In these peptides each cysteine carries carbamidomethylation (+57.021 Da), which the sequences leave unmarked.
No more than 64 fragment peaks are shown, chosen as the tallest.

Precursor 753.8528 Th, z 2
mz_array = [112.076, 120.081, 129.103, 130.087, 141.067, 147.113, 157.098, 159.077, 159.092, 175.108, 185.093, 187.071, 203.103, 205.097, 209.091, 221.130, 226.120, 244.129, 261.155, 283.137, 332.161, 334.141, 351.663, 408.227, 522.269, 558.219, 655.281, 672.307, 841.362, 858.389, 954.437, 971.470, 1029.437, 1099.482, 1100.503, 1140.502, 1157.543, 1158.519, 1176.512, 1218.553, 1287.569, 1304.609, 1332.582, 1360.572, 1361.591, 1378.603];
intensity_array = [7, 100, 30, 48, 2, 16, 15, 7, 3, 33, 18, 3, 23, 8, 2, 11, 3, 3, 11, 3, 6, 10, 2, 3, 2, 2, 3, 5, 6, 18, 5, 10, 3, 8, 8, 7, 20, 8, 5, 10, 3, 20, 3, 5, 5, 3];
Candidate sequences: unknown
Precursor neutral mass: 1505.691 Da

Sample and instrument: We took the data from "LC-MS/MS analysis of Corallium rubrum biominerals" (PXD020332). In terms of species, the sample is from Corallium rubrum. The study characterises the proteins of the organic matrix of the two calcite biominerals of the Mediterranean red coral, the axial skeleton and the sclerites, to understand octocoral biomineralization and its evolution. Pooled axial skeleton and sclerite material was decalcified and split into acid-soluble and acid-insoluble organic matrix fractions, each analysed once by LC-MS/MS. Sample conditions: material: sclerites; extract: insoluble organic matrix (acetic acid insoluble); setting: aquarium-cultured colonies, 18 °C seawater. The peptides come from proteins digested with trypsin. The instrument used was Q Exactive HF.